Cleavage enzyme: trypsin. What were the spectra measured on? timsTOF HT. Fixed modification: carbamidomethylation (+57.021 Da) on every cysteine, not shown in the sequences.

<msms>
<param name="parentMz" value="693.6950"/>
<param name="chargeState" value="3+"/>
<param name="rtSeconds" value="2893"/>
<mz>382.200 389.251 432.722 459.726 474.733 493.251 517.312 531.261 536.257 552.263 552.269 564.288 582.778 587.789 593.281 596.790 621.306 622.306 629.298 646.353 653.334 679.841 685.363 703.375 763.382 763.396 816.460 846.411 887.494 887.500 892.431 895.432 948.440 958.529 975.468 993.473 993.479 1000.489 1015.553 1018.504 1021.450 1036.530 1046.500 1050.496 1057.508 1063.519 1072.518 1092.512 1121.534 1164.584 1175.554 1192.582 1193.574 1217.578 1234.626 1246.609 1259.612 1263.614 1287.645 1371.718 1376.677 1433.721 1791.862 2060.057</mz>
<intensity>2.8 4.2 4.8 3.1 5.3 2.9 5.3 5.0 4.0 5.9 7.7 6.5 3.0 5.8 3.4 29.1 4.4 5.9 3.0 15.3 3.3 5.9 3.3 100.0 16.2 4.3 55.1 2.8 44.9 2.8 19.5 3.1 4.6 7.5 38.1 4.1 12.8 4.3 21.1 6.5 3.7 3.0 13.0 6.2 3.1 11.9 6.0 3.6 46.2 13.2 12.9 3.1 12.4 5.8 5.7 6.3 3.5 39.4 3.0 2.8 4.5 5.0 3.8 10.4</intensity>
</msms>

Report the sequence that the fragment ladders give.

The precursor appears at m/z 693.6950 with charge 3+; its neutral mass is 2078.063 Da.

y ladder as read from the C-terminus, with water plus a proton (19.018) as the base:
y? 389.251: +370.233 = an open gap
y? 517.312: +128.061 = Q
y? 646.353: +129.041 = E
y? 703.375: +57.022 = G
y? 816.460: +113.085 = L/I
y? 887.494: +71.034 = A
y? 958.529: +71.035 = A
y? 1015.553: +57.024 = G
Delta (MH+ - last y): 1063.52 = an open gap

b series (read from the N-terminus; start 1.007, a proton):
b? 493.251: +492.244 = an open gap
b? 564.288: +71.037 = A
b? 621.306: +57.018 = G
b? 763.382: +142.076 = tentatively A + A
b? 892.431: +129.049 = E
b? 993.473: +101.042 = T
b? 1121.534: +128.061 = a gap, perhaps Q, or A + G
b? 1192.582: +71.048 = A
b? 1263.614: +71.032 = A
b? 1433.721: +170.107 = a gap, perhaps A + V, or G + L/I
b? 1791.862: +358.141 = an open gap
How far from the last b ion to MH+ minus water? 269.20 = a gap, perhaps L/I + R

Given the precursor mass, the b ion at 993.473 and the y ion at 1015.553 break bonds that are 71.05 apart: A
Given the precursor mass, the b ion at 1791.862 and the y ion at 389.251 break bonds that are 101.04 apart: T

Result: [492.244]AG[142.076]ETAGAALGEQT[269.20], incomplete where a mass is shown. L is written for L/I.

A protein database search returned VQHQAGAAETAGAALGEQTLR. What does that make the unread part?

The gap of 492.244 is VQHQ, calculated 492.244.
The gap of 142.076 is AA, calculated 142.074.
The gap of 269.20 is LR, calculated 269.185.
The whole peptide comes to 2078.050 Da, against 2078.063 measured.

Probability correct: 99%
Fragment assignments: b8++ 382.200; y3 389.251; b4 493.251; y4 517.312; b12-H2O++ 552.263; b5 564.288; b13-H2O++ 587.789; b13++ 596.790; b6 621.306; y5 646.353; b15-H2O++ 679.841; y6-H2O 685.363; y6 703.375; b8 763.382; y7 816.460; y8 887.494; b9 892.431; y9 958.529; b10-H2O 975.468; b10 993.473; y10 1015.553; b11-H2O 1046.500; b12 1121.534; a13 1164.584; b13-NH3 1175.554; b13 1192.582; b14 1263.614; b15 1376.677; b16 1433.721; b19 1791.862